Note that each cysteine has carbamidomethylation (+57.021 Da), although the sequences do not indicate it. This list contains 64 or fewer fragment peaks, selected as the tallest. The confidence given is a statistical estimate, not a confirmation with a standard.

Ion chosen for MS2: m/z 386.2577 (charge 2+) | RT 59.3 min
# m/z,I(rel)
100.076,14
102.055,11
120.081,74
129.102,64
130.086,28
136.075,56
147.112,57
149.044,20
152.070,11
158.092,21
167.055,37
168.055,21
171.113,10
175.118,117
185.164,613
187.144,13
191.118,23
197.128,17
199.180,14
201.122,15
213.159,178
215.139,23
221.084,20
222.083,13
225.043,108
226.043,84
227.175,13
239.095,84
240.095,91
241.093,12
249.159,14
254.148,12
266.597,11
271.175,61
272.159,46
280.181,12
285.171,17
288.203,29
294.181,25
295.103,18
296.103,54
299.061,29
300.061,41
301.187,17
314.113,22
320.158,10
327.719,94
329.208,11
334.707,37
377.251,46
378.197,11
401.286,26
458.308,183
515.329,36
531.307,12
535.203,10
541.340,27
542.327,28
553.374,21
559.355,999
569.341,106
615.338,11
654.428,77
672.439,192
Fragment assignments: 158.092 [y1-NH3], 171.113 [int. GL], 175.118 [y1], 185.164 [a2], 187.144 [int. LT-CO], 197.128 [int. LT-H2O], 199.180 [int. LL-CO], 213.159 [b2], 215.139 [int. LT], 227.175 [int. LL], 254.148 [int. LTG-H2O], 271.175 [y2-NH3], 272.159 [int. LTG], 280.181 [y5++], 288.203 [y2], 327.719 [y6-H2O++], 377.251 [precursor-H2O++], 401.286 [y3], 458.308 [y4], 541.340 [y5-H2O], 542.327 [y5-NH3], 559.355 [y5], 654.428 [y6-H2O], 672.439 [y6]
Sequence: VLTGLLR, good
Modifications: none
Formula: C35H66N10O9
Calculated monoisotopic mass: 770.5014 Da
Precursor mass error: -0.7 ppm
Bond coverage: 6 of 6
Order taken from the database: none

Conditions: Biological source: Marchantia polymorpha. Recorded for this sample: run type: fraction series; material: thallus with rhizoids; pooled conditions: Tak-1, Tak-2, Mpfer-1, Mpmri-1; extract: strong cation exchange fractionation; fraction: SCX fraction 8. Enzymatic digestion was performed using trypsin. Mass spectrometer: Q Exactive Plus. Fragmentation method: HCD.